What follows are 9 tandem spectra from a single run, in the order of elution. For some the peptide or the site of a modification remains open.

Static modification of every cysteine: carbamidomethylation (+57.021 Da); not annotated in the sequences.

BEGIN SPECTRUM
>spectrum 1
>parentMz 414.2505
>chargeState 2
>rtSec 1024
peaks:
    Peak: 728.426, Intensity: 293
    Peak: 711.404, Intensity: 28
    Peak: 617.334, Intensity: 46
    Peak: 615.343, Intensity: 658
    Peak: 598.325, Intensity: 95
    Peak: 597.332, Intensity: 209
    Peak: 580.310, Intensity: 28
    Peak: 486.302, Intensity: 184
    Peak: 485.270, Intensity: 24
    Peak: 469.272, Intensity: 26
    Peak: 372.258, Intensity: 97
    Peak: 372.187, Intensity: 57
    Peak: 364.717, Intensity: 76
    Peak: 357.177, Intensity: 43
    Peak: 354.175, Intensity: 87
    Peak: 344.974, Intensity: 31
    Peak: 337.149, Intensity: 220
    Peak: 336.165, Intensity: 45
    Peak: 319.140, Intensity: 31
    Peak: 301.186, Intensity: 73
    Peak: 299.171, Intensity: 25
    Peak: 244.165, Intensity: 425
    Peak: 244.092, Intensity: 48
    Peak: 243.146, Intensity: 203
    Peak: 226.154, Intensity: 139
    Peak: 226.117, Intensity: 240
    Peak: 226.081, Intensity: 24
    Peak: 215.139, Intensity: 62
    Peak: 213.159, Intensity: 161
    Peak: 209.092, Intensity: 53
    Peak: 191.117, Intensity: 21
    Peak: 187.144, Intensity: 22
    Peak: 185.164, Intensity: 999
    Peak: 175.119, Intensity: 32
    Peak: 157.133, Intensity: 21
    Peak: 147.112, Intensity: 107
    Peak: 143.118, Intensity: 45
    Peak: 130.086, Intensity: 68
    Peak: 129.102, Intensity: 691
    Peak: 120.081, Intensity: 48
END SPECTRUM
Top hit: unknown

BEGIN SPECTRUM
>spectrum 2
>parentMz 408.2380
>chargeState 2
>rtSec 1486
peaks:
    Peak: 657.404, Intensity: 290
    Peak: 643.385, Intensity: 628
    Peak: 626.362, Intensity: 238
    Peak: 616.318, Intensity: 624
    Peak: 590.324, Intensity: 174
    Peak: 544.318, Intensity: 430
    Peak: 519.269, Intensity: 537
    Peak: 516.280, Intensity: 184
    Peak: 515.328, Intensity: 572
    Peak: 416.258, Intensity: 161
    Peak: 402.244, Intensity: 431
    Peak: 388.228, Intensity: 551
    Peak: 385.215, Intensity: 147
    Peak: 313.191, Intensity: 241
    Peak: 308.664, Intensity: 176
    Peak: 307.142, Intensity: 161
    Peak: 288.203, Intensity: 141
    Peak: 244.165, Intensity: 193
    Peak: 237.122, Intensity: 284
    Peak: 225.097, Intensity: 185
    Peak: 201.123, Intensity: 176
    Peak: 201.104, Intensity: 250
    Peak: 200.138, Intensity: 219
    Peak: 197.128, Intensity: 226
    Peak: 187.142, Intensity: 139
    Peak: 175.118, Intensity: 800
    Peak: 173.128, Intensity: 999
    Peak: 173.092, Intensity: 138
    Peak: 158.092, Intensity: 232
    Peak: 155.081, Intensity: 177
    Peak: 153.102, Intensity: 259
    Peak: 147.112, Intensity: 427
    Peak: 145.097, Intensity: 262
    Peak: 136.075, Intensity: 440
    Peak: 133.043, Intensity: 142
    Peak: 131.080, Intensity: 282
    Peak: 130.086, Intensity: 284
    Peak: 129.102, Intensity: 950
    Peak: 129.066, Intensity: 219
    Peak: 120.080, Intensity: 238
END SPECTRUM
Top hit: ATQINIR - 90%
Precursor error: -5.7 ppm | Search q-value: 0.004 | Source protein: Chromosome-associated kinesin KIF4 (Kif4, P33174)
Annotation:
a2 145.097
b2-H2O 155.081
y1-NH3 158.092
b2 173.092
y1 175.118
y2 288.203
y3-NH3 385.215
y3 402.244
y4 515.328
y5-NH3 626.362
y5 643.385

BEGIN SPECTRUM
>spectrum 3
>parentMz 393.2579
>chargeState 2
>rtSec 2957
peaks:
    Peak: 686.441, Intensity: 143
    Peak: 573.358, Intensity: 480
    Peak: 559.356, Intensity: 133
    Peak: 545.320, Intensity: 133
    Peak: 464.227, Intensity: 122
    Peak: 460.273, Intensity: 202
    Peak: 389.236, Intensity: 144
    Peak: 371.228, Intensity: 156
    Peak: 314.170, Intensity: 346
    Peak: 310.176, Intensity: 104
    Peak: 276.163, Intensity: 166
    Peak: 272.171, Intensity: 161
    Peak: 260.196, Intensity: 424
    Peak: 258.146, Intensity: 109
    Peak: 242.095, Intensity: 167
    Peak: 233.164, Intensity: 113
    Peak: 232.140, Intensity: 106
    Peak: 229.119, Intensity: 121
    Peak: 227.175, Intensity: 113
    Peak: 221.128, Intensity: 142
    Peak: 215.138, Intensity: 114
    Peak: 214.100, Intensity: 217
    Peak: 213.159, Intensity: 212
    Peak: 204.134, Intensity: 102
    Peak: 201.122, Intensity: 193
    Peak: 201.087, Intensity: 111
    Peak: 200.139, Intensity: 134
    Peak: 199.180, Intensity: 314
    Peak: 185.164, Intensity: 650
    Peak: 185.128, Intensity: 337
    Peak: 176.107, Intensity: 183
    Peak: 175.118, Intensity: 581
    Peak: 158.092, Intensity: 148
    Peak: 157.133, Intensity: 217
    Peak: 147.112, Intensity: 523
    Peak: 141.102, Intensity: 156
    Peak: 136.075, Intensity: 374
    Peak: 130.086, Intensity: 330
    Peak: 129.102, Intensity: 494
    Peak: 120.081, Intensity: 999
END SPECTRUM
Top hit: VLLAELK - 98%
Precursor error: -5.8 ppm | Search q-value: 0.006
Annotation:
y1-H2O 129.102
y1-NH3 130.086
y1 147.112
a2 185.164
b2 213.159
y2 260.196
internal LAE 314.170
y3-H2O 371.228
y3 389.236
y4 460.273
y5 573.358
y6 686.441

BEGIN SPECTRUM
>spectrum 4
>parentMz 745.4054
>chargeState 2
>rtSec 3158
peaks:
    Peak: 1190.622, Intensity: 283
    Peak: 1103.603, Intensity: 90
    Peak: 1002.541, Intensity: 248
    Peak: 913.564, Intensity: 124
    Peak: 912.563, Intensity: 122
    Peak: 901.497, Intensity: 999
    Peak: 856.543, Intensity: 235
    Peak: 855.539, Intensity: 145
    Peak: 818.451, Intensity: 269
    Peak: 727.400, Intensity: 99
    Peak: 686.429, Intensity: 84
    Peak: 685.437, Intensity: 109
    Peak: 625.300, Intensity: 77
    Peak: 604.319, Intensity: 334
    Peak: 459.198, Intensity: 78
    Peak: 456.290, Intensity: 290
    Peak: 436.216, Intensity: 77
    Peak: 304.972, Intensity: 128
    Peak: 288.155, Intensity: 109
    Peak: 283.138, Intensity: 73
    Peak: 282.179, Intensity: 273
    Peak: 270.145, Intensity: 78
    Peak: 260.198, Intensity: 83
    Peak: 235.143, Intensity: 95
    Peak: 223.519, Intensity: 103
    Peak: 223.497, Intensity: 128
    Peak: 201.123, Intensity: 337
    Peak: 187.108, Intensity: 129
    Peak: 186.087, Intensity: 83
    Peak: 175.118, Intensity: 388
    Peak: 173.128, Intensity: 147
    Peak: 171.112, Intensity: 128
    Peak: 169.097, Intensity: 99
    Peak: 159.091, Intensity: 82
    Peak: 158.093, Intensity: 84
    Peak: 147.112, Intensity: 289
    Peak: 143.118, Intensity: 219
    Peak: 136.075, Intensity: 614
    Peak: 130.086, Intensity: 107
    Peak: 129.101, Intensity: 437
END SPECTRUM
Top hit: VSISTTPLENTSIK - 99%
Precursor error: -4.9 ppm | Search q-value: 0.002 | Source protein: Microtubule-associated serine/threonine-protein kinase 2 (Mast2, Q60592)
Annotation:
y1-H2O 129.101
y1-NH3 130.086
y1 147.112
b2-H2O 169.097
b2 187.108
y2 260.198
internal SIS-H2O 270.145
b3-H2O 282.179
internal SIS 288.155
y8 901.497
y9 1002.541
y10 1103.603
y11 1190.622

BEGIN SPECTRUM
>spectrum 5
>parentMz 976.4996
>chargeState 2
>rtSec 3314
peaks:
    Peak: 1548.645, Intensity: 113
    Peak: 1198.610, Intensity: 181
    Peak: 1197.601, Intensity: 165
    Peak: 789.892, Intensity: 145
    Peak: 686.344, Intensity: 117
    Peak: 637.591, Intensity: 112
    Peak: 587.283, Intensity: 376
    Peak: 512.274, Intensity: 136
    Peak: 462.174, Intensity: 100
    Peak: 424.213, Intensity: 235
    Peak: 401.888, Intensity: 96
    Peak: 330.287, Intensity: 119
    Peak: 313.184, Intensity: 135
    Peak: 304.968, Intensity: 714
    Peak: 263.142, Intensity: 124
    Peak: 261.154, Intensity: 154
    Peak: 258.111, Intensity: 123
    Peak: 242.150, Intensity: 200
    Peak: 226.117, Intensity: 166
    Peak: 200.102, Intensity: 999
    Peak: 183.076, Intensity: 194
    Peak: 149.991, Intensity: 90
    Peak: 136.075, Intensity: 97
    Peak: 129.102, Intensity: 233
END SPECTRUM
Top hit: unidentified

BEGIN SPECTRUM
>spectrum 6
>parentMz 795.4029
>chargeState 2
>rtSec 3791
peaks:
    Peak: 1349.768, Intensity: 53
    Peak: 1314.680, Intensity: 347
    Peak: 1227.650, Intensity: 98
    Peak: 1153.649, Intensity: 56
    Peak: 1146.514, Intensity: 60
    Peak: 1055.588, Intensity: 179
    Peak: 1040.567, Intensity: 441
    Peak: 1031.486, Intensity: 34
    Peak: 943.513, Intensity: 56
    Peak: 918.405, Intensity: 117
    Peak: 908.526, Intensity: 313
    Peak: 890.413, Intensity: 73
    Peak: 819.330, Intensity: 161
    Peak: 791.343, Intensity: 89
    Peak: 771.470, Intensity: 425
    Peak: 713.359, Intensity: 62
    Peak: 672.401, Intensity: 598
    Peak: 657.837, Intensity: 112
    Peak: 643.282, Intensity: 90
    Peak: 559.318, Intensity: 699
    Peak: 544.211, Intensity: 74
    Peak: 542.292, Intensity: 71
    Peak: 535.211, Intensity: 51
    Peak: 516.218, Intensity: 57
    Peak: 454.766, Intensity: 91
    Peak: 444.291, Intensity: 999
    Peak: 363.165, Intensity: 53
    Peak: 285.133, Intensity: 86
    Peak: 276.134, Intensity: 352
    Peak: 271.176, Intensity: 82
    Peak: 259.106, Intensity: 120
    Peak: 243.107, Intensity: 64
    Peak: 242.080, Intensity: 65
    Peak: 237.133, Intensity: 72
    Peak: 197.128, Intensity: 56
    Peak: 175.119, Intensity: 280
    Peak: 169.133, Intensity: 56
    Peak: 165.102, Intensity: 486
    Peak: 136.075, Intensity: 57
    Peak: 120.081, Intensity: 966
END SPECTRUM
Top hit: no confident match

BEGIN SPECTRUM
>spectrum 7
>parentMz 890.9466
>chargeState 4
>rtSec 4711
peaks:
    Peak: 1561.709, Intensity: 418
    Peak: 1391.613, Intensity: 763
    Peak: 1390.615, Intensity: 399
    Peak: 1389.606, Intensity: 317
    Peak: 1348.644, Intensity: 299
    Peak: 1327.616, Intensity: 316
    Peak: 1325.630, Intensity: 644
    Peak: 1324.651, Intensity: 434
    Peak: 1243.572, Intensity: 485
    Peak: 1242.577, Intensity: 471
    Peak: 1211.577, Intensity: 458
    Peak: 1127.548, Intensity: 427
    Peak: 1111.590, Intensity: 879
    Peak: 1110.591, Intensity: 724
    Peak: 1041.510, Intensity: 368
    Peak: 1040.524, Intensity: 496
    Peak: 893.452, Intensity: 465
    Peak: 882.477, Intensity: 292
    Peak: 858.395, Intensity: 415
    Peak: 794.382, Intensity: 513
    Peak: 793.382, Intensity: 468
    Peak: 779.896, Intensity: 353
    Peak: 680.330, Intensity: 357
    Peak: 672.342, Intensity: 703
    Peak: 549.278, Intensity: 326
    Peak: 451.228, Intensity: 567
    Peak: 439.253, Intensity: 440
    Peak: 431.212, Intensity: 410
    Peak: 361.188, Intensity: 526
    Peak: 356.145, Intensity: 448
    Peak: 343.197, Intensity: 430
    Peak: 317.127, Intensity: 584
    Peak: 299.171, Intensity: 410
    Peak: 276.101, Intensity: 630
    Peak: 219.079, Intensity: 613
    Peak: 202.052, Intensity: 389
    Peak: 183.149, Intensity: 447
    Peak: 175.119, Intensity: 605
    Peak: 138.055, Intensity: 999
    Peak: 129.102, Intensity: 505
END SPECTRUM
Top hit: no reliable match

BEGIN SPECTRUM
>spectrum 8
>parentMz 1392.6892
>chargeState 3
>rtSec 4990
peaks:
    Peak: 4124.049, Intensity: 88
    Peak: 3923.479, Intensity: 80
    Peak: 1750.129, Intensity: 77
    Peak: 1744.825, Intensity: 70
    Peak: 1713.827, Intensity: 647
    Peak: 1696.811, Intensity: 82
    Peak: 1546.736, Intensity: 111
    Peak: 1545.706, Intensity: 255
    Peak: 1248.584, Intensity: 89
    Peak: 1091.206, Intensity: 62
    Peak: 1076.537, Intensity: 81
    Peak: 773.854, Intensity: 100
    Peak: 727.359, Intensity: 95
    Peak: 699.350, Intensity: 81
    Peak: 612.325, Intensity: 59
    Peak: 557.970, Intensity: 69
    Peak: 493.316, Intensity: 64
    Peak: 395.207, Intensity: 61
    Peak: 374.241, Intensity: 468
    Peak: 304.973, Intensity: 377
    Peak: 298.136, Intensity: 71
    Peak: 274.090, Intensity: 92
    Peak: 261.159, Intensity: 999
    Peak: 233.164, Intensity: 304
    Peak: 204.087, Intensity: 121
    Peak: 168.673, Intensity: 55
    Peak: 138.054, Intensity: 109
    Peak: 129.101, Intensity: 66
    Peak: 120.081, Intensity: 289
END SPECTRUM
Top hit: none found

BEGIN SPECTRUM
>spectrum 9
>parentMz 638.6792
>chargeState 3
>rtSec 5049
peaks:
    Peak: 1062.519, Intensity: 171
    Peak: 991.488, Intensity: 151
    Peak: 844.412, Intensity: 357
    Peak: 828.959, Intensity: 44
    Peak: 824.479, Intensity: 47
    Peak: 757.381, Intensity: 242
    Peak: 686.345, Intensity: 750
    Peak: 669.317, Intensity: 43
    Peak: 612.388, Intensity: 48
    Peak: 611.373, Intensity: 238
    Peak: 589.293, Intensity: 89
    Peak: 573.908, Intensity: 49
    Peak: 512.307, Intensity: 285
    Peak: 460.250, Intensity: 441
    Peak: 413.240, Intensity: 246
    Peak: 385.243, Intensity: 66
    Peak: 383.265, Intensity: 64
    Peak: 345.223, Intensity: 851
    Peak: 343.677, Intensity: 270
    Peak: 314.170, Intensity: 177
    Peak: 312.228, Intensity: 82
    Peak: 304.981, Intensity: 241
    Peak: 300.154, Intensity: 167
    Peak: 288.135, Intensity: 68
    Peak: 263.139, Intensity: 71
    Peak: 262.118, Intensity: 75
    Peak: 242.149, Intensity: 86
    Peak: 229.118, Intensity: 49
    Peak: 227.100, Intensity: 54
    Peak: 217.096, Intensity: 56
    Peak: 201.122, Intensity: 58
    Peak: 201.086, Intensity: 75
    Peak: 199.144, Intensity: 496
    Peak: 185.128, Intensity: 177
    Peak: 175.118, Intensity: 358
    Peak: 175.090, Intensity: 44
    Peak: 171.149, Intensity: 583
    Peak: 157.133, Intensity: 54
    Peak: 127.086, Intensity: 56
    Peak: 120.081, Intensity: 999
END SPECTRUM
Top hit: unassigned

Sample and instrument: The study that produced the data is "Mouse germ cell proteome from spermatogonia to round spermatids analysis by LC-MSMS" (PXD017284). Sample species: Mus musculus. Protein cleavage by trypsin. Fragmentation by HCD; spectra measured on Q Exactive HF.